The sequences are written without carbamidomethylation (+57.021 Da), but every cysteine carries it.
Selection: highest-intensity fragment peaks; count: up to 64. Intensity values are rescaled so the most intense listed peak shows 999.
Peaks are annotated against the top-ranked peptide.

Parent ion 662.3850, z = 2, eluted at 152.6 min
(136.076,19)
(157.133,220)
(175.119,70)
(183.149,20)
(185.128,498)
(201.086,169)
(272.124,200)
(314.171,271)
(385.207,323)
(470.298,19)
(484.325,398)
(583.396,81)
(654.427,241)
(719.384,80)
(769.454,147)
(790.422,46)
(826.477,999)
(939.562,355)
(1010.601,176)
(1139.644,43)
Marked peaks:
| m/z | ion |
|---|---|
| 175.12 | y1 +R |
| 484.33 | y4 +PLV |
| 583.40 | y5 +V |
| 654.43 | y6 +A |
| 769.45 | y7 +D |
| 826.48 | y8 +G |
| 939.56 | y9 +L |
| 1010.60 | y10 +A |
| 1139.64 | y11 +E |
| 185.13 | b2 +LA |
| 314.17 | b3 +E |
| 385.21 | b4 +A |
| 157.13 | a2 |
| 201.09 | internal-AE |
| 272.12 | internal-AEA |
Candidate sequences:
1) LAEALGDAVPLVR - 99%
Mods: none
Chemical formula: C59H102N16O18
Monoisotopic mass: 1322.7558 Da
Error: -0.3 ppm
Share of listed intensity explained: 96%
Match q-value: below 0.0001
Species: Pseudomonas putida
Observed mass: 1322.755 Da

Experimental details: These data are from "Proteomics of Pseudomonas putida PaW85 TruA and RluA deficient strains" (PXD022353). Species sampled: Pseudomonas putida KT2440. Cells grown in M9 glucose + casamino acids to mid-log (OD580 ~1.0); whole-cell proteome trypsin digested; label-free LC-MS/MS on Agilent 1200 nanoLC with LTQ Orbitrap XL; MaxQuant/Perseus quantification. The digestion used trypsin. Instrument | LTQ Orbitrap XL.